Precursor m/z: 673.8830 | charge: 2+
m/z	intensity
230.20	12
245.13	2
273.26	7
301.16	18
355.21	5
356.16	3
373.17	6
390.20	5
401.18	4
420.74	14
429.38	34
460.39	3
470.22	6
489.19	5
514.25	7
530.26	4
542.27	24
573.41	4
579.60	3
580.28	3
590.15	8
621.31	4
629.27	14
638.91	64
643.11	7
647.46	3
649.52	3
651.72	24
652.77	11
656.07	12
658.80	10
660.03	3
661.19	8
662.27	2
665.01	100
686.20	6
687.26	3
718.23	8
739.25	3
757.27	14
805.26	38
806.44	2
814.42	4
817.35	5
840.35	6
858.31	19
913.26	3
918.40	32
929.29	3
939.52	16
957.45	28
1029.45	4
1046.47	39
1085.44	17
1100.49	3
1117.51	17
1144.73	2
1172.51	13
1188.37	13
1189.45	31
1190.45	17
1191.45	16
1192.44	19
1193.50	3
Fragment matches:
- b1, 301.16
- y3-NH3, 373.17
- y3, 390.20
- a2, 401.18
- y4, 489.19
- a3, 514.25
- b3, 542.27
- y5, 590.15
- b4, 629.27
- parent-H2O++, 665.01
- y6, 718.23
- b5-H2O, 739.25
- b5, 757.27
- y7, 805.26
- y7 isotope, 806.44
- b6-H2O, 840.35
- b6, 858.31
- y8, 918.40
- b7-H2O, 939.52
- b7, 957.45
- y9-NH3, 1029.45
- y9, 1046.47
- b8, 1085.44
- b9, 1172.51
Leading candidate: (+229.16)-AQLSQTVQSR
Probability correct: 99%
Theoretical neutral mass: 1345.7517 Da
Error: -0.2 ppm
Bonds covered: 9 of 9
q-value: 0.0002
Organism: Mus musculus
Order not shown by the fragments: none

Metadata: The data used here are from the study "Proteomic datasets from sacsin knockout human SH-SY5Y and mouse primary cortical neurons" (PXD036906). Origin (species): Mus musculus. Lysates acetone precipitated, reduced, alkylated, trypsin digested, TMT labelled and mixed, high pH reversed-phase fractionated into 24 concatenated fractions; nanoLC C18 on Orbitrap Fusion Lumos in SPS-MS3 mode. Protein digestion was performed with trypsin. Fragmentation was done with CID. Low-resolution MS/MS; allow 0.5 m/z on fragment masses.